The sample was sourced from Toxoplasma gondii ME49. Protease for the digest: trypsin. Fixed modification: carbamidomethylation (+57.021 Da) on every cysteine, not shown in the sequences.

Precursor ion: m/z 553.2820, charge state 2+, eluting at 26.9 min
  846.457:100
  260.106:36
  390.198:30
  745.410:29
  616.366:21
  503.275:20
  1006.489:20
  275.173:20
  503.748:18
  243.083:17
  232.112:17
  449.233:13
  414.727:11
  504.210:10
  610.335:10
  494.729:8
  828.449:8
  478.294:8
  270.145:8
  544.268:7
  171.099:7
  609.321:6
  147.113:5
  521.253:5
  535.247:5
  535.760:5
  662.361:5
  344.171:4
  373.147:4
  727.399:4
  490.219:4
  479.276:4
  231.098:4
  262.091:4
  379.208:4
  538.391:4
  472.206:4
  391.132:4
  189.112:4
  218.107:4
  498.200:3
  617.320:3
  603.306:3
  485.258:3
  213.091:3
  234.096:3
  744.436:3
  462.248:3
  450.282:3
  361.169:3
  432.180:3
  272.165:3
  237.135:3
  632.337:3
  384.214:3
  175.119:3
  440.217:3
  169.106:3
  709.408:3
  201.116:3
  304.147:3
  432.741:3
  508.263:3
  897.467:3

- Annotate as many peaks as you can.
  147.11 is y(1), 231.10 is internal TE, 232.11 is a(2), 260.11 is b(2), 275.17 is y(3), 390.20 is y(4), 414.73 is y(8)-H2O 2+, 503.75 is y(9) 2+, 504.21 is internal CTEL, 616.37 is y(6), 727.40 is y(7)-H2O, 745.41 is y(7), 828.45 is y(8)-H2O, 846.46 is y(8), 1006.49 is y(9)

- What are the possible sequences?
  VCTELIN(deam)GAK [secure, 99%]

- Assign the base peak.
  The peak at m/z 846.457 belongs to y(8), i.e. the last 8 residues (TELINGAK), charge 1+.